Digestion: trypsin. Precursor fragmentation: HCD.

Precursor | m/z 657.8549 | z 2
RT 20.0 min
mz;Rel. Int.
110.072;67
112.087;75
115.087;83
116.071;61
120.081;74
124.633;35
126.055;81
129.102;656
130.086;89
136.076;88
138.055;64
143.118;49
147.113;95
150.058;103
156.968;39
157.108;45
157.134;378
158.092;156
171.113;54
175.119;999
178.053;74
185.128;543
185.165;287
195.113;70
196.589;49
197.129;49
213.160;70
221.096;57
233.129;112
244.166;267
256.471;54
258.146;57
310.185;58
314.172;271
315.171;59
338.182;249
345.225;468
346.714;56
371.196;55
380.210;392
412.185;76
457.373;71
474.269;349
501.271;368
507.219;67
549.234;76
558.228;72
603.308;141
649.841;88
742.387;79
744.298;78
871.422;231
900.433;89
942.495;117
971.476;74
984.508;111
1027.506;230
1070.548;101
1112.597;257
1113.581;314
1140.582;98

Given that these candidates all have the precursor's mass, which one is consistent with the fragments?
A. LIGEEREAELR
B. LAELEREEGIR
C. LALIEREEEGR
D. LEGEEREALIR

Candidate B.

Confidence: 99%
What each peak is:
112.09 imm(R-NH3)
143.12 internal GI-CO
157.11 y_1-H2O
157.13 a_2
158.09 y_1-NH3
171.11 internal GI
175.12 y_1
185.13 b_2
314.17 b_3
345.23 y_3
380.21 y_6++
474.27 y_4
501.27 y_8++
603.31 y_5
742.39 y_6-NH3
871.42 y_7-NH3
984.51 y_8-NH3
1027.51 b_9
1112.60 a_10
1140.58 b_10